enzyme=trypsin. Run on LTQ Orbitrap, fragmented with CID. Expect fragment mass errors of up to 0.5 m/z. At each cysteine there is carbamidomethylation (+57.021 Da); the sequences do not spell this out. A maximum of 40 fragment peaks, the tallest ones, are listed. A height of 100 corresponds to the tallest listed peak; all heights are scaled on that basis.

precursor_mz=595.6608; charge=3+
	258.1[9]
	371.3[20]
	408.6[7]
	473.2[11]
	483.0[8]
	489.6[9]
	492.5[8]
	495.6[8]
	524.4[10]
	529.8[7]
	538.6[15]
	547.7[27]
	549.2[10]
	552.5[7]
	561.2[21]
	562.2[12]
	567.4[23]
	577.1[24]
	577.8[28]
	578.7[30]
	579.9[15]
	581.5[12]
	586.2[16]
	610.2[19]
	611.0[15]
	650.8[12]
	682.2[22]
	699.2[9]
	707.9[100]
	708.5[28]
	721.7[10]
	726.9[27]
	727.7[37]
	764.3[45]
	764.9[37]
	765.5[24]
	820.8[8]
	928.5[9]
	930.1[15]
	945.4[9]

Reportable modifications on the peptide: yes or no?
Yes, the peptide bears oxidation on M14.

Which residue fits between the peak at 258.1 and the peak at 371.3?
The separation is 113.2, consistent with leucine or isoleucine (L/I) at residue mass 113.1.

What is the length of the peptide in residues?
Residue count: 16.

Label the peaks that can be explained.
y5 = 610.2; y8 +HVV = 945.4; y8(2+) = 473.2; y11(2+) +EIL = 650.8; y12(2+) +N = 707.9; y13(2+) +L = 764.3; b3 +SGL = 258.1; b4 +L = 371.3; b7 +NEI = 727.7; b9(2+) +LH = 489.6; y10(2+) or a6 = 586.2

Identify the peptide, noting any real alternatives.
SGLLNEILHVVNTM(ox)TK
Confidence: 99%

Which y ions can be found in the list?
y5, y8, y11, y12 and y13.